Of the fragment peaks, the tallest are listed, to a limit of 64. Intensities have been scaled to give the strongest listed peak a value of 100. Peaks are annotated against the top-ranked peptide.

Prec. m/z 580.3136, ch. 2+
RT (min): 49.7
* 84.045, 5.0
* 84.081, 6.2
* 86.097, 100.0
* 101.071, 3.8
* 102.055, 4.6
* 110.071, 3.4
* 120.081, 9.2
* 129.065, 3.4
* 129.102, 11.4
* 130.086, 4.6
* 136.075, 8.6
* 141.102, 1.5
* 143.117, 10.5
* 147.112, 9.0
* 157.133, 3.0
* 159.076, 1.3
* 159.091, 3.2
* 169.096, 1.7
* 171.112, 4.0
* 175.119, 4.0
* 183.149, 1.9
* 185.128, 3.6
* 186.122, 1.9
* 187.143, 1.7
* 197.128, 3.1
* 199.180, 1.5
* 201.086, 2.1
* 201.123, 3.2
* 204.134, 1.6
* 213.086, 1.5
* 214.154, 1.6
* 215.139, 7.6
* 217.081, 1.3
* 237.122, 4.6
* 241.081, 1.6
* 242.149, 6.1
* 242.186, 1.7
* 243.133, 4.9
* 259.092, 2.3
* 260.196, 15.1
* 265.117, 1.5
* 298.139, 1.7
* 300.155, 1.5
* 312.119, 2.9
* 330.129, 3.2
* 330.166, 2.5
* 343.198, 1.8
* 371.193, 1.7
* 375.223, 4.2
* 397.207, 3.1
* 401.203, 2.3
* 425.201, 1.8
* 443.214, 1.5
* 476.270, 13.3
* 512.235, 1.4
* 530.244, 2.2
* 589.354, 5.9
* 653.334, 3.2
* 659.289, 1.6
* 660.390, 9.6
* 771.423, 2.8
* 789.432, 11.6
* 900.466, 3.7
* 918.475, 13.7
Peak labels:
147.112  y1
260.196  y2
375.223  y3
476.270  y4
589.354  y5
660.390  y6
789.432  y7
918.475  y8
129.065  b2
242.149  b3
371.193  b4
129.102  y1-H2O
130.086  y1-NH3
242.186  y2-H2O
771.423  y7-H2O
900.466  y8-H2O
101.071  a2
214.154  a3
343.198  a4
143.117  int(GI-CO)
157.133  int(AI-CO)
171.112  int(GI)
185.128  int(AI)
187.143  int(IT-CO)
197.128  int(IT-H2O)
201.086  int(EA)
215.139  int(IT)
217.081  int(TD)
241.081  int(EE-H2O)
243.133  int(IE)
259.092  int(EE)
300.155  int(GIE)
312.119  int(EEA-H2O)
330.129  int(EEA)
330.166  int(ITD)
401.203  int(AITD)
443.214  int(IEEA)
84.045  imm(E-H2O)
84.081  imm(K-NH3)
86.097  imm(L/I)
102.055  imm(E)
Best match: AGIEEAITDLK
Est. probability: 0.99
Elemental formula: C50H86N12O19; Precursor mass error: -0.5 ppm; Matched intensity: 82%; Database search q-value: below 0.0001; Protein: Histone linker H1 (H1, B7FX66); Position in protein: 54-64; Taxon: Phaeodactylum tricornutum; Precursor neutral mass: 1158.613 Da; Residues whose order the peaks leave open: A1-G2

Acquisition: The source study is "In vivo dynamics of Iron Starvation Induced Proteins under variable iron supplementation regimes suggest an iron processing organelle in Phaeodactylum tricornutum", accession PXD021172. Organism: Phaeodactylum tricornutum. Cells grown in Mf medium, then 3 days iron-deficient ± 1 µM Ga(III)-DFCH; sonication with digitonin, acetone precipitation, trypsin digestion, ZipTip desalting; nanoLC C18 50 cm, 2 h gradient, Q Exactive Plus, HCD Top20 DDA. Sample details: material: cells. Proteins were subjected to digestion with trypsin. Acquired on Q Exactive Plus.